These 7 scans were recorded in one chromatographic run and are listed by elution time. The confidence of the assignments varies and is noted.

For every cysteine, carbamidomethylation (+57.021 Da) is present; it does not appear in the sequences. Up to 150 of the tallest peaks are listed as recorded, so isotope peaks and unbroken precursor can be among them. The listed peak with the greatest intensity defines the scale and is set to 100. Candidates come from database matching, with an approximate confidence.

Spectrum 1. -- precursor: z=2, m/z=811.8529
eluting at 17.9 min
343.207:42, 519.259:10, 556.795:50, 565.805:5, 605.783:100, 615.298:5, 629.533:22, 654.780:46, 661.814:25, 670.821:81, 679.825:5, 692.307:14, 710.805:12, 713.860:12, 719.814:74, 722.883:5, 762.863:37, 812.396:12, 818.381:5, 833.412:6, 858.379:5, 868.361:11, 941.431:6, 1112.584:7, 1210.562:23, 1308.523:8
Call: DAKPPTGPS[Phospho]PAT[Phospho]PAR
Confidence: 0.80
Runners-up: DAKPPT[Phospho]GPSPAT[Phospho]PAR 0.10
Annotated peaks (best match): 343.207 is y3, 692.307 is y6, 1308.523 is y12, 654.780 is y12(2+), 858.379 is y8-98, 1210.562 is y12-98, 605.783 is y12-98(2+), 833.412 is b9-98, 762.863 is precursor-98(2+)

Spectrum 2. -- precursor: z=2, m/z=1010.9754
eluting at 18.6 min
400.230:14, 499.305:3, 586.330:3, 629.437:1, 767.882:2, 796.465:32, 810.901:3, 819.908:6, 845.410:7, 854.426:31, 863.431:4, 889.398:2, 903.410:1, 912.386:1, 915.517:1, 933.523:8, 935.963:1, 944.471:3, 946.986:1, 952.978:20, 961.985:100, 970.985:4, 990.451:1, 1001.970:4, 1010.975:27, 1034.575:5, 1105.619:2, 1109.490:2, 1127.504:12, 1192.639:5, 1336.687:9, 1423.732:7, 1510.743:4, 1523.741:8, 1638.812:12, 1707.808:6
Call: SKS[Phospho]QSSGSSATHPISVPGAR
Confidence: 0.70
Runners-up: S[Phospho]KSQSSGSSATHPISVPGAR 0.25
Annotated peaks (best match): 400.230 is y4, 499.305 is y5, 586.330 is y6, 796.465 is y8, 933.523 is y9, 1034.575 is y10, 1105.619 is y11, 1192.639 is y12, 1336.687 is y14, 1423.732 is y15, 1510.743 is y16, 1638.812 is y17, 819.908 is y17(2+), 903.410 is y18(2+), 915.517 is y9-18, 1707.808 is y18-98, 854.426 is y18-98(2+), 889.398 is b10-98, 990.451 is b11-98, 1127.504 is b12-98, 1523.741 is b16-98, 810.901 is b17-98(2+), 961.985 is precursor-98(2+), 1001.970 is precursor-18(2+), 1010.975 is precursor(2+)

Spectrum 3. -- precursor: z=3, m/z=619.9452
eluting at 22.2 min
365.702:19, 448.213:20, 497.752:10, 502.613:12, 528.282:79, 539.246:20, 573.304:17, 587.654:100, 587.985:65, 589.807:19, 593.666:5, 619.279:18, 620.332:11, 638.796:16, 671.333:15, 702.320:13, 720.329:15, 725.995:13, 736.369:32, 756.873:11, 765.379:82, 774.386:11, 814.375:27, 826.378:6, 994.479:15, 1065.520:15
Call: TESTYLAEMHRQS[Phospho]PK
Confidence: 0.90
Formula: C75H121N22O29PS
Order not fixed by the main ion series: T1-E2, S3-T4, L6-K15
Annotated peaks: 638.796 is y10(2+), 720.329 is y11(2+), 814.375 is y13(2+), 994.479 is y8-98, 497.752 is y8-98(2+), 1065.520 is y9-98, 589.807 is y10-98(2+), 671.333 is y11-98(2+), 765.379 is y13-98(2+)

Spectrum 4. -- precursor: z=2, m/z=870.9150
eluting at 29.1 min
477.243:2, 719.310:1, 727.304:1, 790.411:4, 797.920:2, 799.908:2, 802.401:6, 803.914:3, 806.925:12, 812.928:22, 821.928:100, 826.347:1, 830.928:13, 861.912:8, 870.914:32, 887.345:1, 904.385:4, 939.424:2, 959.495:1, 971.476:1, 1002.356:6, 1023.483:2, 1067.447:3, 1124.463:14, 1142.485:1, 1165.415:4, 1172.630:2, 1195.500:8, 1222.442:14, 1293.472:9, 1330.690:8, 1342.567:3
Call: RSS[Phospho]GTSGLLPVEQSSR
Confidence: 0.50
Runners-up: RS[Phospho]SGTSGLLPVEQSSR 0.35
Annotated peaks (best match): 477.243 is y4, 802.401 is y7, 1172.630 is y11, 1330.690 is y13, 826.347 is b8, 939.424 is b9, 821.928 is precursor-98(2+), 861.912 is precursor-18(2+), 870.914 is precursor(2+)

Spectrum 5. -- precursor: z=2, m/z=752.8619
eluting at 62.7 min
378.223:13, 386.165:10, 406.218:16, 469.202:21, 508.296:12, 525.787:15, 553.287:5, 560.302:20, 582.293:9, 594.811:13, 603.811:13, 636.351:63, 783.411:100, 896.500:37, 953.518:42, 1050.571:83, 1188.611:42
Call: LSSS[Phospho]PGLFGAFSVR
Confidence: 0.95
Formula: C65H102N17O22P
Order not fixed by the main ion series: L1-S4, G9-A10, F11-R14
Annotated peaks: 508.296 is y4, 636.351 is y6, 783.411 is y7, 896.500 is y8, 953.518 is y9, 1050.571 is y10, 525.787 is y10(2+), 560.302 is y11-98(2+), 603.811 is y12-98(2+)

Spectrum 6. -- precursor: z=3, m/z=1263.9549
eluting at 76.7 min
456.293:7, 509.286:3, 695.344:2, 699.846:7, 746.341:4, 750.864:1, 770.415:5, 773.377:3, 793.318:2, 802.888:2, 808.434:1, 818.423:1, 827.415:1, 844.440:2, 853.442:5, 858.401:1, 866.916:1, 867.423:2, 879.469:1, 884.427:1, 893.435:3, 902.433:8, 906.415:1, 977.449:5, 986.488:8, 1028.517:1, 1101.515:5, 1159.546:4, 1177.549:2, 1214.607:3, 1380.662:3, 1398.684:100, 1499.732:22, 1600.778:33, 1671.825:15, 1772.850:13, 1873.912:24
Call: RPSS[Phospho]VGELASLGQELQAITTATTPSLDSEGQEPALR
Confidence: 0.50
Runners-up: RPS[Phospho]SVGELASLGQELQAITTATTPSLDSEGQEPALR 0.50
Annotated peaks (best match): 456.293 is y4, 770.415 is y7, 986.488 is y9, 1101.515 is y10, 1214.607 is y11, 1398.684 is y13, 699.846 is y13(2+), 1499.732 is y14, 1600.778 is y15, 1671.825 is y16, 1772.850 is y17, 1873.912 is y18, 793.318 is b7, 906.415 is b8, 977.449 is b9, 1177.549 is b11, 746.341 is b14(2+), 802.888 is b15(2+), 866.916 is b16(2+), 902.433 is b17(2+), 1380.662 is y13-18, 827.415 is y16-18(2+), 509.286 is b5-98, 695.344 is b7-98, 808.434 is b8-98, 879.469 is b9-98, 1159.546 is b11-18, 858.401 is b16-17(2+), 853.442 is b17-98(2+), 893.435 is b17-18(2+), 867.423 is b16(2+) isotope

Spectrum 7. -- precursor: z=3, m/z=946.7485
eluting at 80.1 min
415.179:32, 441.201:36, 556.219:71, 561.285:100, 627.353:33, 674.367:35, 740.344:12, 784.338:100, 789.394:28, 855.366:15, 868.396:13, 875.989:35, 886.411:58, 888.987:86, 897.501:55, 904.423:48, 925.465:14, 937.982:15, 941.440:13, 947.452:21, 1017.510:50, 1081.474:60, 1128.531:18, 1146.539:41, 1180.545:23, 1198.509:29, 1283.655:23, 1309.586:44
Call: DGELPVEDDIDLS[Phospho]DVELDDLGKDEL
Confidence: 0.90
Formula: C116H185N26O54P
Order not fixed by the main ion series: D1-L4, P5-E7, D9-D11, L12-V15, G21-L25
Annotated peaks: 561.285 is y5, 674.367 is y6, 789.394 is y7, 904.423 is y8, 1017.510 is y9, 1146.539 is y10, 415.179 is b4, 740.344 is b7, 855.366 is b8, 1198.509 is b11, 886.411 is y8-18, 1128.531 is y10-18, 556.219 is int(PVEDD)

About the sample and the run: Organism: Homo sapiens. Protein cleavage by trypsin. Instrument | Q Exactive.